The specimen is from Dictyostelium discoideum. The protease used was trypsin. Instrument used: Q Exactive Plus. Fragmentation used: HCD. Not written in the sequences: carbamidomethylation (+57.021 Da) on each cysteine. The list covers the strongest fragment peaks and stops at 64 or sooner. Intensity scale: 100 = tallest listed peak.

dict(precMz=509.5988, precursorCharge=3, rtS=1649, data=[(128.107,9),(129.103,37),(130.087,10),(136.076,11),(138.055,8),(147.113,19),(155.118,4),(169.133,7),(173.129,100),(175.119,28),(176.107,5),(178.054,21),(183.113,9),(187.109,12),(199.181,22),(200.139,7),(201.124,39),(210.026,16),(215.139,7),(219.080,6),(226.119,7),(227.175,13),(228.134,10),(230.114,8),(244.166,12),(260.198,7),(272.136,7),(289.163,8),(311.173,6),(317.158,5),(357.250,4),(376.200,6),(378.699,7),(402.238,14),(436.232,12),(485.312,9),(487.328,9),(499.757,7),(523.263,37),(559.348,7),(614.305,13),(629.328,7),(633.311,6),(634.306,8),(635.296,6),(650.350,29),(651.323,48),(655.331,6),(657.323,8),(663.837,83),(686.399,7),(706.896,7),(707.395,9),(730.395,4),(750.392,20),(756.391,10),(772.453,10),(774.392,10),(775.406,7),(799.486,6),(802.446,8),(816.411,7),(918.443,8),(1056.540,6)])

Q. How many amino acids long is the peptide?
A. 13 residues long.

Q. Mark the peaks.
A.
* 147.11 = y1 +K
* 260.20 = y2 +I
* 485.31 = y4 +PQ
* 730.40 = y6 +NM
* 499.76 = y8++ +MH
* 614.31 = y10++ +TQ
* 663.84 = y11++ +V
* 201.12 = b2 +TV
* 634.31 = b11++
* 129.10 = y1-H2O
* 130.09 = y1-NH3
* 655.33 = y11-NH3++
* 183.11 = b2-H2O
* 173.13 = a2

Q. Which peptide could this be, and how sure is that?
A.
- TVVTQMHNMPQIK (0.99)
Apparently also in the isolation window: VTQGTTSVVQSFNR, 3+, precursor 508.60. Ions: y1 175.12, y2 289.16, y3 436.23, y4 523.26, y5 651.32, y6 750.39